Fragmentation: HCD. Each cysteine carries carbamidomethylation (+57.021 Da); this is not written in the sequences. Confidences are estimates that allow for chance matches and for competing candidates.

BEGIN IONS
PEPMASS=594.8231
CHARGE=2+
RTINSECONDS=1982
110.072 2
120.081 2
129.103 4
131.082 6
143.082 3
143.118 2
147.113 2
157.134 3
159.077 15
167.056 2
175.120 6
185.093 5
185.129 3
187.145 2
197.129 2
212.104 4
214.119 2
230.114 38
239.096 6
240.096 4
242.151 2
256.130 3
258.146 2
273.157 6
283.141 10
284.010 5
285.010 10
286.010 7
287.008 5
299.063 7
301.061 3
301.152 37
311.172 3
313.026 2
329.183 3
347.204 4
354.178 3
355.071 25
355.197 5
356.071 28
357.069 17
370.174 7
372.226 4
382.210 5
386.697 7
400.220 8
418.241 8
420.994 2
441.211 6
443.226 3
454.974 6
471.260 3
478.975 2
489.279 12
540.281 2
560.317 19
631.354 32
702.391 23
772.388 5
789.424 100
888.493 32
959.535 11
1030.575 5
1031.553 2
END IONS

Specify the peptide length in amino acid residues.
Number of residues: 14.

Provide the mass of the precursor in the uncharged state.
Multiplying (m/z − 1.00728) by 2 gives a neutral mass of 1187.632 Da.

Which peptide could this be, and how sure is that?
SAAAVSAAAAAATR - confident

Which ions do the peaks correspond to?
175.120,y1
347.204,y3
418.241,y4
489.279,y5
560.317,y6
631.354,y7
702.391,y8
789.424,y9
888.493,y10
959.535,y11
1030.575,y12
159.077,b2
230.114,b3
301.152,b4
400.220,b5
212.104,b3-18
283.141,b4-18
382.210,b5-18
540.281,b7-18
131.082,a2
273.157,a4
372.226,a5
143.082,internal AA
214.119,internal AAA
242.151,internal AAV
258.146,internal AVS
329.183,internal AAVS

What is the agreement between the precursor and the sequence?
Taking 594.8202 as the calculated m/z, the error equals +4.9 ppm.

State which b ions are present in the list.
b2, b3, b4 and b5.

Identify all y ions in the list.
y1, y3, y4, y5, y6, y7, y8, y9, y10, y11 and y12.